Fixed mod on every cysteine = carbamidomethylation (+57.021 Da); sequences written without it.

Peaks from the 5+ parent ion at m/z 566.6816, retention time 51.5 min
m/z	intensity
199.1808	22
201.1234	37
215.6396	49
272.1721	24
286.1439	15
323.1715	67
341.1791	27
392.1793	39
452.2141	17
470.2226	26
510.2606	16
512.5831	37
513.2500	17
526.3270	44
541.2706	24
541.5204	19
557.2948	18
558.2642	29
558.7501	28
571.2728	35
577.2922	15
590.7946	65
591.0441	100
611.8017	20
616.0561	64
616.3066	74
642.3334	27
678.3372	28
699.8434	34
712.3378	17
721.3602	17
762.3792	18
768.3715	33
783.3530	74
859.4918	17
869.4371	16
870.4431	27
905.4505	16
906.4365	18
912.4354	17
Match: [Gln->pyro-Glu]-QGTVTPTHYNVIHDTTGLKPDHMQR, fairly confident
Mods: cyclisation to pyroglutamate on the N-terminus; Monoisotopic mass: 2828.3664 Da; Matched intensity: 31%; Precursor neutral mass: 2828.372 Da; Residues whose order the peaks leave open: Q1-T5, P6-T7, H8-I12, T15-K19, P20-D21, H22-R25
Peak assignments:
199.1808	22	unknown
201.1234	37	unknown
215.6396	49	unknown
272.1721	24	unknown
286.1439	15	y4(2+)
323.1715	67	unknown
341.1791	27	internal KPD
392.1793	39	y6(2+)
452.2141	17	b5-18
470.2226	26	b5
510.2606	16	unknown
512.5831	37	y13(3+)
513.2500	17	unknown
526.3270	44	unknown
541.2706	24	unknown
541.5204	19	unknown
557.2948	18	unknown
558.2642	29	unknown
558.7501	28	unknown
571.2728	35	y4
577.2922	15	unknown
590.7946	65	unknown
591.0441	100	unknown
611.8017	20	unknown
616.0561	64	unknown
616.3066	74	unknown
642.3334	27	y11(2+)
678.3372	28	unknown
699.8434	34	y12(2+)
712.3378	17	internal PTHYNV
721.3602	17	y18(3+)
762.3792	18	unknown
768.3715	33	y13(2+)
783.3530	74	y6
859.4918	17	unknown
869.4371	16	unknown
870.4431	27	unknown
905.4505	16	unknown
906.4365	18	unknown
912.4354	17	unknown

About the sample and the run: Cleavage enzyme: trypsin. Spectra were recorded on Q Exactive HF-X using HCD fragmentation.